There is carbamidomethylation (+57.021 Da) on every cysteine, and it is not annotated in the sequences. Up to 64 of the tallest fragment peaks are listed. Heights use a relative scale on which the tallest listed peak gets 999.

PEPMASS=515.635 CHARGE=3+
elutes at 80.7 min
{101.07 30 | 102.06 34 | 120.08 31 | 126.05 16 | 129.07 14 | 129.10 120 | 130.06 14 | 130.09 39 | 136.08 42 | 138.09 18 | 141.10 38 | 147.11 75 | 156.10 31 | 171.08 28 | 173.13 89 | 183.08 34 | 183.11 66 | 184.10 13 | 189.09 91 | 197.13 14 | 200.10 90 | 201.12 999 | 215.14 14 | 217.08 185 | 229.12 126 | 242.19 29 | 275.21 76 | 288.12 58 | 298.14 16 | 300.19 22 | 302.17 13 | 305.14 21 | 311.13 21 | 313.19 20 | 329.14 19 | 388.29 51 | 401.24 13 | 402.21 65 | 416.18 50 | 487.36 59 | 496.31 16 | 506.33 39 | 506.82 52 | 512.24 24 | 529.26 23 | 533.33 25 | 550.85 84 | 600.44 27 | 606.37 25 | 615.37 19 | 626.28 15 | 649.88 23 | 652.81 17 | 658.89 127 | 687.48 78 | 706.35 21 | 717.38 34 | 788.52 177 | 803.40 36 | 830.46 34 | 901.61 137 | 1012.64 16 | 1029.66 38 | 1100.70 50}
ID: DLSEAQLTSIVLKK
Confidence: 99%
Chemical formula: C68H121N17O23
Calculated mass: 1543.8821 Da
Cleavages seen: 12 of 13
Residues whose order the peaks leave open: D1-L2
Assigned peaks: 101.07: immonium Q, 102.06: immonium E, 129.10: y1-H2O, 130.09: y1-NH3, 147.11: y1, 171.08: TS-H2O internal, 189.09: TS internal, 197.13: LT-H2O internal, 200.10: AQ internal, 201.12: a2, 215.14: LT internal, 217.08: SE internal, 229.12: b2, 242.19: LK internal, 275.21: y2, 288.12: SEA internal, 298.14: b3-H2O, 300.19: SIV internal, 302.17: LTS internal, 311.13: EAQ-H2O internal, 313.19: AQL internal, 329.14: EAQ internal, 388.29: y3, 401.24: TSIV internal, 416.18: SEAQ internal, 487.36: y4, 506.33: y9-H2O^2, 506.82: y9-NH3^2, 550.85: y10^2, 600.44: y5, 606.37: y11-H2O^2, 615.37: y11^2, 626.28: b6-H2O, 649.88: y12-H2O^2, 658.89: y12^2, 687.48: y6, 788.52: y7, 901.61: y8, 1012.64: y9-NH3, 1029.66: y9, 1100.70: y10

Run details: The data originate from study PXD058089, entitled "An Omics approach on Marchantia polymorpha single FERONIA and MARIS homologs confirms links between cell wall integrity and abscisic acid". Organism(s): Marchantia polymorpha. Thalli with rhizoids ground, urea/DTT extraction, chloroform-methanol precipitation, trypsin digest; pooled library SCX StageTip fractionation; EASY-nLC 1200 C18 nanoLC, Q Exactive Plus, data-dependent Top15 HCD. Sample details: run type: fraction series; material: thallus with rhizoids; pooled conditions: Tak-1, Tak-2, Mpfer-1, Mpmri-1; extract: strong cation exchange fractionation; fraction: SCX fraction 6. Enzyme: trypsin. Which instrument and fragmentation? Q Exactive Plus and HCD.